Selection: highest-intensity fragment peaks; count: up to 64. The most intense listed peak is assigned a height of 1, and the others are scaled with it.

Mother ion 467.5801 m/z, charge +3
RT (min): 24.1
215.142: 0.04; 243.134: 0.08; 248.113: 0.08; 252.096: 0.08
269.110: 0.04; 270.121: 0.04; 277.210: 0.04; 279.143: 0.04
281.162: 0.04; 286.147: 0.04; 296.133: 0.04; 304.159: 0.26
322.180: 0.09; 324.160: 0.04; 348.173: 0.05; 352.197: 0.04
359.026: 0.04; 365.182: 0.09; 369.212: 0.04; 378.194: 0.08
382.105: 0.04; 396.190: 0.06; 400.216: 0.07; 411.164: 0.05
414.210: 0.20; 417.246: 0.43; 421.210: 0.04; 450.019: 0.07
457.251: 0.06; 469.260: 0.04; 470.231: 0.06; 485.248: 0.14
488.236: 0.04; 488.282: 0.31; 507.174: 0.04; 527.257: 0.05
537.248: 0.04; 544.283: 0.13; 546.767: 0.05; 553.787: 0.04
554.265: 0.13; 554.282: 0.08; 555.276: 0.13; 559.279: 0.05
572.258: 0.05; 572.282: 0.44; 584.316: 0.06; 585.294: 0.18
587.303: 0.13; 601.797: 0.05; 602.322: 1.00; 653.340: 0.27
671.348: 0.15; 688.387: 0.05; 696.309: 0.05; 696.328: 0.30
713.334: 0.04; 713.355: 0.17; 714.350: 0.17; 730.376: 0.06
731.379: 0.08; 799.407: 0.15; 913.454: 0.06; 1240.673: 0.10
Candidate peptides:
* YIHASVQNALER (very high)
Mods: none; Chemical formula: C61H97N19O19; Precursor error: -1.7 ppm; Explained intensity: 63%; Bonds covered: 8 of 11; Order taken from the database: Y1-H3, E11-R12
Marked peaks: y2 304.159 | y3 417.246 | y4 488.282 | y5 602.322 | y6 730.376 | b3 414.210 | b4 485.248 | b5 572.282 | b6 671.348 | b7 799.407 | b7 2+ 400.216 | b8 913.454 | y2-H2O 286.147 | y5-H2O 584.316 | y5-NH3 585.294 | y6-NH3 713.355 | y10-H2O 2+ 553.787 | y10-NH3 2+ 554.282 | b5-H2O 554.265 | b6-H2O 653.340 | a4 457.251 | a5 544.283 | int(LE) 243.134 | int(HAS) 296.133

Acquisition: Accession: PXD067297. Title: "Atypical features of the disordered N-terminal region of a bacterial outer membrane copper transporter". The sample originates from Caulobacter vibrioides NA1000. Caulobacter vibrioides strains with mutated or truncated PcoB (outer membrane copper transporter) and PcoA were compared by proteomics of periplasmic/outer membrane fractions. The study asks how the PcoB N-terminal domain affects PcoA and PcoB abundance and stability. Sample details: strain: NA1000; medium: PYE. The protease used was trypsin. Measured on timsTOF Pro.